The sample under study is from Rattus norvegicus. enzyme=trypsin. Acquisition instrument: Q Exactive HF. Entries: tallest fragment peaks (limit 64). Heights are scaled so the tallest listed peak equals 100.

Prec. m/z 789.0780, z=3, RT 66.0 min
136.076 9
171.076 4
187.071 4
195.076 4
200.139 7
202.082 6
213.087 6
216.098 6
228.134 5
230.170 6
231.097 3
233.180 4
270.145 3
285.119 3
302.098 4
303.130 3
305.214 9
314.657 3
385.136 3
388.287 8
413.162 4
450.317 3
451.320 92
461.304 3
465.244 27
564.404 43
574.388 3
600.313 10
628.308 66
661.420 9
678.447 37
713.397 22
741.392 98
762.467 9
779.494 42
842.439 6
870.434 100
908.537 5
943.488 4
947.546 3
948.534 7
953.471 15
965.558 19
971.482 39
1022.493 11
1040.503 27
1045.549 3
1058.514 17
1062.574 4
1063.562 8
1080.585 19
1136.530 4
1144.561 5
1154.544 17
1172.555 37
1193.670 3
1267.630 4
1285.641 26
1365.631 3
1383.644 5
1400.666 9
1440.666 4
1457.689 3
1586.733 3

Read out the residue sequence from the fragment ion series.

Precursor neutral mass is 2364.212 Da (m/z 789.0780, charge state 3+).

The y series goes from the C-terminus, and its starting value is water plus a proton (19.018):
y1 451.320: +432.302 = K(+304.21)
y2 564.404: +113.084 = L/I
y3 678.447: +114.043 = N
y4 779.494: +101.047 = T
y5 908.537: +129.043 = E
y6 965.558: +57.021 = G
y7 1080.585: +115.027 = D
y8 1193.670: +113.085 = L/I
Delta (MH+ - last y): 1171.55 = unidentified residues

b ions, from the N-terminus, starting at a proton (1.007):
b1 465.244: +464.237 = C(+57.02) with the terminal +304.21
b2 628.308: +163.064 = Y
b3 741.392: +113.084 = L/I
b4 870.434: +129.042 = E
b5 971.482: +101.048 = T
b6 1058.514: +87.032 = S
b7 1172.555: +114.041 = N
b8 1285.641: +113.086 = L/I
b9 1400.666: +115.025 = D
b10 1457.689: +57.023 = G
b11 1586.733: +129.044 = E

The peptide [TMTpro]-C[Carbamidomethyl]YIETSNLDGETNLK[TMTpro] is the match, with a theoretical mass of 2364.213 Da. Caveat: nothing in these steps tells L from I.

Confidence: confident
Identified fragments: 870.434 b4 | 741.392 b3 | 451.320 y1 | 628.308 b2 | 564.404 y2 | 779.494 y4 | 971.482 b5 | 1172.555 b7 | 678.447 y3 | 1040.503 b6-H2O | 465.244 b1 | 1285.641 b8 | 713.397 a3 | 1080.585 y7 | 965.558 y6 | 1058.514 b6 | 1154.544 b7-H2O | 953.471 b5-H2O | 600.313 a2 | 136.076 immonium Y | 305.214 intact tag | 1400.666 b9 | 762.467 y4-NH3 | 661.420 y3-NH3 | 1063.562 y7-NH3 | 948.534 y6-NH3 | 200.139 int(NL-CO) | 842.439 a4 | 202.082 int(SN) | 213.087 int(ET-H2O) | 216.098 int(TN) | 228.134 int(NL) | 1383.644 b9-NH3 | 1144.561 a7 | 908.537 y5 | 187.071 int(GE) | 1440.666 b10-NH3 | 943.488 a5 | 302.098 int(DGE) | 1267.630 b8-H2O | 1062.574 y7-H2O | 303.130 int(TSN) | 1457.689 b10 | 947.546 y6-H2O | 1586.733 b11 | 1193.670 y8 | 285.119 int(TSN-H2O) | 231.097 int(ET)